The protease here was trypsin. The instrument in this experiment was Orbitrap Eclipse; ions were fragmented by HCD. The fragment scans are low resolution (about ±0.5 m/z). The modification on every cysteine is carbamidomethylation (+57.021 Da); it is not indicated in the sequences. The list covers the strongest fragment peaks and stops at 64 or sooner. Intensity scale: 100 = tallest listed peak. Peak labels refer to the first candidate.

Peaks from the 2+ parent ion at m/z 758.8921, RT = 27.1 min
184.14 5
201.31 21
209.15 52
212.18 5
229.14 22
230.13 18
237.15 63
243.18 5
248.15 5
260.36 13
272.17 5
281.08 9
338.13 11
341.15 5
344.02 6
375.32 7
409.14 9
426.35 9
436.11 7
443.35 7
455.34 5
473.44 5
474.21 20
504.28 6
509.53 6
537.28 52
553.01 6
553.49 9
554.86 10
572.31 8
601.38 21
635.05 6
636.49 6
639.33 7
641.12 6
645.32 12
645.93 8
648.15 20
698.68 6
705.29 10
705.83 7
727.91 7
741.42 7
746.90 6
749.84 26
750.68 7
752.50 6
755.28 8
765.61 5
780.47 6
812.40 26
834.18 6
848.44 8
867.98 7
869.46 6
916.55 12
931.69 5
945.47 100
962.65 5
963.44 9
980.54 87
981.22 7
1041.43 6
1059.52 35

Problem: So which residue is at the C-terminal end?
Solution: It is lysine (K).

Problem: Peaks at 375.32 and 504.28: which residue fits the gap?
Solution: The gap comes to 128.96. The residue that fits is glutamate (E), residue mass 129.04.

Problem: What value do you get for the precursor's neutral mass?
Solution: The m/z less the proton mass (1.00728), all multiplied by 2, is 1515.770 Da.

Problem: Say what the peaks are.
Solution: 209.15 (a2); 237.15 (b2); 243.18 (y2-NH3); 260.36 (y2); 338.13 (b3); 375.32 (y3); 409.14 (b4); 504.28 (y4); 537.28 (b5); 554.86 (y10 2+); 601.38 (y5); 705.29 (b7); 749.84 (precursor-H2O 2+); 812.40 (y7); 916.55 (b9); 963.44 (y9-NH3); 980.54 (y9)

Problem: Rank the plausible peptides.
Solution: HVTAQPAPNPEDLK
Probability correct: 99%
Next best: none found

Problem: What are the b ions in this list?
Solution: b2, b3, b4, b5, b7 and b9.

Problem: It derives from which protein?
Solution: Alpha-2-macroglobulin (A2M, Q7SIH1, Bos taurus), residues 1253 to 1266.

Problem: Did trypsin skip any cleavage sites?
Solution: No, none.